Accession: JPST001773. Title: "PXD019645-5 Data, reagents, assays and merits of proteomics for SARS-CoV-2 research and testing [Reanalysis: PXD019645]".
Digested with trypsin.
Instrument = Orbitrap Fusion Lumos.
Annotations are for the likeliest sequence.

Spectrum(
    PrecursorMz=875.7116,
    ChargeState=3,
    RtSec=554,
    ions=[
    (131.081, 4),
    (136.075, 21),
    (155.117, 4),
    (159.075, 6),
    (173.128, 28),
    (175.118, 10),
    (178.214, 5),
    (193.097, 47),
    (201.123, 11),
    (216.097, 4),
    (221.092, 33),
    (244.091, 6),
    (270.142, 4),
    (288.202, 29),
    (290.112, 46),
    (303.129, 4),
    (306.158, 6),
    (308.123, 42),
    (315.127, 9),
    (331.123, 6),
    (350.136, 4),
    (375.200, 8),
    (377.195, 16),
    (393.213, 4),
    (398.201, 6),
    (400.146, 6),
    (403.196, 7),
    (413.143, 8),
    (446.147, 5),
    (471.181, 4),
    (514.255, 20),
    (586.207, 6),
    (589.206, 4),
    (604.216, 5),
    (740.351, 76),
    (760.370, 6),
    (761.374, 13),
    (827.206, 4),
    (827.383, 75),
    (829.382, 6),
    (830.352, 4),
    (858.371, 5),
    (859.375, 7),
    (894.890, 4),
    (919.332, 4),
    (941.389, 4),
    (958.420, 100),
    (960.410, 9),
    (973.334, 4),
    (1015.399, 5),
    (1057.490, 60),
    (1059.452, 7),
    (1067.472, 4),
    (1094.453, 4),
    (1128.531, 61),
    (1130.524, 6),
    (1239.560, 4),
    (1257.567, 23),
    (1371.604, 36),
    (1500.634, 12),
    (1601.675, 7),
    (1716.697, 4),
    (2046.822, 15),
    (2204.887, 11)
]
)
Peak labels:
y(1) +R: 175.118
y(2) +M: 306.158
y(3) +A: 377.195
y(4) +H: 514.255
y(6) +PE: 740.351
y(7) +S: 827.383
y(8) +M: 958.420
y(9) +V: 1057.490
y(10) +A: 1128.531
y(11) +E: 1257.567
y(12) +N: 1371.604
y(13) +E: 1500.634
y(14) +T: 1601.675
y(19): 2046.822
y(20)^2 +A: 1059.452
y(21) +S: 2204.887
b(2) +GY: 221.092
b(3) +S: 308.123
y(8)-17: 941.389
y(11)-18: 1239.560
y(19)-17^2: 1015.399
y(21)-17^2: 1094.453
b(3)-18: 290.112
b(4)-18: 403.196
a(2): 193.097
internal SA-28: 131.081
internal SA: 159.075
internal SI-28: 173.128
internal SI: 201.123
internal SAG: 216.097
internal EN: 244.091
internal SAGS: 303.129
internal NEA: 315.127
internal AGSD: 331.123
imm. Y: 136.075
ID: GYSISAGSDADTENEAVMSPEHAMR
Match confidence: almost certain, 99%
Mods: none
Monoisotopic mass: 2624.1119 Da
Error: +0.4 ppm
Share of listed intensity explained: 82%
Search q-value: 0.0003
Residues the ladder does not order: G1-Y2, G7-D11, P20-E21